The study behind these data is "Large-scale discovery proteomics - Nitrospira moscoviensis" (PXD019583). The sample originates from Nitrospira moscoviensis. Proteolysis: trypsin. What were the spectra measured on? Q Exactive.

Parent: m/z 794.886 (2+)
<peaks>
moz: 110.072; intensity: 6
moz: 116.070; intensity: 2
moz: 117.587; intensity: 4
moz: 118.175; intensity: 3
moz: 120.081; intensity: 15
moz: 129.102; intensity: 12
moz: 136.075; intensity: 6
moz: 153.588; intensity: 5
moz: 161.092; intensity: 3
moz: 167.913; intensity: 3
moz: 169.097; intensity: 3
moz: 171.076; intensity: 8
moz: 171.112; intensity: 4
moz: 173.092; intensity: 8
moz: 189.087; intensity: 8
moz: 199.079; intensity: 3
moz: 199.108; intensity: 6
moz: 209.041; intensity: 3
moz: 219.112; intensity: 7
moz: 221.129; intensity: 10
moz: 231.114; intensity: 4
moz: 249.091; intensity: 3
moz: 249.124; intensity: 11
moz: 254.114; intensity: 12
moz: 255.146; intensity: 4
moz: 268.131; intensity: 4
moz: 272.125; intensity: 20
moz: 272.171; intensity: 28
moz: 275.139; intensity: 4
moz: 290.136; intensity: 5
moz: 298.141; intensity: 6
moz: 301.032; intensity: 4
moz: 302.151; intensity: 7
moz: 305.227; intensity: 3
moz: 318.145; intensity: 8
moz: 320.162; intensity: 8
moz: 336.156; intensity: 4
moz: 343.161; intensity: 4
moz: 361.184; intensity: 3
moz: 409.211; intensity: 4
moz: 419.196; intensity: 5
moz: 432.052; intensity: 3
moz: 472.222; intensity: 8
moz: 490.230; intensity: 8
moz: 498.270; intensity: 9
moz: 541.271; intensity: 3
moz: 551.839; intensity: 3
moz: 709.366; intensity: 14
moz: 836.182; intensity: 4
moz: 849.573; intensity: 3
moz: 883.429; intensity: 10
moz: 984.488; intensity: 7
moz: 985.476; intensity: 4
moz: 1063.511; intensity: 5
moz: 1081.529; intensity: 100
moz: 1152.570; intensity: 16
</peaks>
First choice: TSTFAPTSSPNPEPR
Reliability: confident
PTMs: none
Formula: C68H105N19O25
Monoisotopic mass: 1587.7529 Da
Explained intensity: 73%
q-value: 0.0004
Precursor neutral mass: 1587.757 Da
Order taken from the database: T1-S2, P10-N11, P12-E13, P14-R15
Identified fragments: 1081.529 is y(10); 272.171 is y(2); 272.125 is b(3)-H2O; 1152.570 is y(11); 120.081 is imm F; 709.366 is y(6); 249.124 is int TF; 221.129 is int TF-CO; 883.429 is y(8); 498.270 is y(4); 320.162 is int TFA; 318.145 is int STF-H2O; 189.087 is b(2); 490.230 is b(5)-H2O; 171.076 is b(2)-H2O; 219.112 is int FA; 302.151 is int TFA-H2O; 984.488 is y(9); 199.108 is int PT; 419.196 is b(4)-H2O; 290.136 is b(3); 1063.511 is y(10)-H2O; 171.112 is int PT-CO; 231.114 is int TF-H2O; 255.146 is y(2)-NH3; 336.156 is int STF; 541.271 is y(10)²⁺; 161.092 is a(2); 169.097 is int AP